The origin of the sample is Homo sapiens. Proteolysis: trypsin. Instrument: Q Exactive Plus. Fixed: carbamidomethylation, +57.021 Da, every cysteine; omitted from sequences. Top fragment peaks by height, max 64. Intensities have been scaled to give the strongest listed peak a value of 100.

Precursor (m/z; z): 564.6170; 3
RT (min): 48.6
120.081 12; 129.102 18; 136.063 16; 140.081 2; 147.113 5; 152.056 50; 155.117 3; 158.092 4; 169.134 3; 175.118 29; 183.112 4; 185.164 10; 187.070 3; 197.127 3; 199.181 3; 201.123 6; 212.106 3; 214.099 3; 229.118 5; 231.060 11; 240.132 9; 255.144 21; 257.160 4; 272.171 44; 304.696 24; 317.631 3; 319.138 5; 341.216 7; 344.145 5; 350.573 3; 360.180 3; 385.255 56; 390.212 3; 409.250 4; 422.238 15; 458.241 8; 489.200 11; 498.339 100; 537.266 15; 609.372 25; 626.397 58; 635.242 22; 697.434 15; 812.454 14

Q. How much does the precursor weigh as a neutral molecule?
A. It is 1690.829 Da, since (m/z − 1.00728) × 3 gives that value.

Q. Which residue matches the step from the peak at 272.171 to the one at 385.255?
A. A gap of 113.084 fits leucine or isoleucine (L/I), residue mass 113.084.

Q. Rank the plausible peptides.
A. QKT(ph)VDIDDAQILPR - 99%

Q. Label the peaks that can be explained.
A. 120.081: b2-H2O 2+ | 158.092: y1-NH3 | 175.118: y1 | 187.070: internal DA | 201.123: internal DI-CO | 229.118: internal DI | 231.060: internal DD | 240.132: b2-NH3 | 255.144: y2-NH3 | 257.160: b2 | 272.171: y2 | 317.631: b5-H2O 2+ | 344.145: internal DID | 385.255: y3 | 489.200: b8-H2O 2+ | 498.339: y4 | 609.372: y5-NH3 | 626.397: y5 | 635.242: b5-NH3 | 697.434: y6 | 812.454: y7

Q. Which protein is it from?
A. Ral GTPase-activating protein subunit alpha-1 (RALGAPA1, Q6GYQ0), residues 752 to 765.